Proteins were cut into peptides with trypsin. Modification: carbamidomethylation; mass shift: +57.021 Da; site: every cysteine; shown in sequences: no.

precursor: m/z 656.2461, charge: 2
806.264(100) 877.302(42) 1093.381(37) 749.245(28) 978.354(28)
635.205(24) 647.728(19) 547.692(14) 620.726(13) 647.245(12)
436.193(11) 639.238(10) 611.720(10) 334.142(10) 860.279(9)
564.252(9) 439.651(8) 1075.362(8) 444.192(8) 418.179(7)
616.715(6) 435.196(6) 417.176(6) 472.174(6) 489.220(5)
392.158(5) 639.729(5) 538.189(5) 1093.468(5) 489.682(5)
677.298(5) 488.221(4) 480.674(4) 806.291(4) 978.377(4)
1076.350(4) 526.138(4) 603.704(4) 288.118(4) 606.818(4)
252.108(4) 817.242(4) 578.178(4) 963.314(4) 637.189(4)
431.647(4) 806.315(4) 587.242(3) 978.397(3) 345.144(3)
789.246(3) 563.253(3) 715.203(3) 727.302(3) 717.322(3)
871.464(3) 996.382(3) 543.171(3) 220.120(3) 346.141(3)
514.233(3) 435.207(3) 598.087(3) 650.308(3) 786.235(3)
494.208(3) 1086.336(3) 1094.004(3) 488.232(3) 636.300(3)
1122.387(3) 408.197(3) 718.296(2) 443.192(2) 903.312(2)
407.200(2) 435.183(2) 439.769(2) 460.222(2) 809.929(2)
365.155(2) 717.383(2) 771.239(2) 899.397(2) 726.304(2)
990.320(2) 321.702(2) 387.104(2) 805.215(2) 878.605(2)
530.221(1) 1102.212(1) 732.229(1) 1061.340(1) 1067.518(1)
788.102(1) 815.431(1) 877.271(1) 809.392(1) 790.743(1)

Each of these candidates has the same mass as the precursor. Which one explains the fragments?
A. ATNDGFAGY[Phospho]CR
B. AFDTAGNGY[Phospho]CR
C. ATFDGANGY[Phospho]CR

AFDTAGNGY[Phospho]CR (B). Counting the matched b and y ions gives 4 for A, 13 for B and 8 for C.

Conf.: confident, 99%
Interpreted peaks: internal-DTA at 288.118 | b(3) at 334.142 | internal-DTAG at 345.144 | b(4)-H2O at 417.176 | b(4) at 435.183 | y(8)-H2O++ at 480.674 | b(5)-H2O at 488.221 | y(8)++ at 489.682 | y(9)-H2O++ at 538.189 | b(6) at 563.253 | y(3) at 578.178 | y(10)-H2O++ at 611.720 | y(10)++ at 620.726 | y(4) at 635.205 | parent-H2O++ at 647.245 | parent-NH3++ at 647.728 | b(7) at 677.298 | y(5)-NH3 at 732.229 | y(5) at 749.245 | y(6)-NH3 at 789.246 | y(6) at 806.264 | y(7)-NH3 at 860.279 | y(7) at 877.302 | y(8) at 978.354 | y(9)-H2O at 1075.362 | y(9)-NH3 at 1076.350 | y(9) at 1093.381